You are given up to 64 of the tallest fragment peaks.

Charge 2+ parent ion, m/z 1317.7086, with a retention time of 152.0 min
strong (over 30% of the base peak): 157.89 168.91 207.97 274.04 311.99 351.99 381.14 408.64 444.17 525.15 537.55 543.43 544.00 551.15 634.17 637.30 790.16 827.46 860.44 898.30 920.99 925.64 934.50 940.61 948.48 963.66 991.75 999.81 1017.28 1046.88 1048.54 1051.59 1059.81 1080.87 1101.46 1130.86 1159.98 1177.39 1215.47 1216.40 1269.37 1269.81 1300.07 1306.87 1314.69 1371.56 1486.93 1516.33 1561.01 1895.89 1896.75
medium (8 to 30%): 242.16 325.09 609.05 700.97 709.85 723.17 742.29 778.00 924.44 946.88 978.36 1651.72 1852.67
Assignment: AVSDAVPVPVIASGGVGGLQDLADGITR 90%
Chemical formula: C114H192N32O39
Bond coverage: 9 of 27
Order taken from the database: A1-A5, P7-V8, P9-I11, A12-G14, L19-Q20, D21-R28
Matched peaks: 860.44: y8; 1101.46: y10; 1215.47: y12; 1314.69: y13; 1371.56: y14; 1895.89: y20; 948.48: y20^2; 1046.88: y22^2; 444.17: b5; 543.43: b6; 1048.54: b11; 525.15: b6-H2O; 1896.75: y20 13C

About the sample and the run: The sample material stems from Cupriavidus necator H16. Cupriavidus necator was grown in bioreactors on different H2:CO2 gas ratios (1:1, 3:1, 8:1) to study single cell protein and PHB production. Cell pellets were sampled on days 0, 1 and 7 for label-free proteomics to compare protein expression across gas ratios and time. Sample conditions: strain: H16 (ATCC 17699); material: cell pellet; medium: defined minimal medium DSM 55 modified. The enzyme used for digestion was trypsin. Mass spectrometer used: Orbitrap Fusion Lumos. Expect fragment mass errors of up to 0.5 m/z.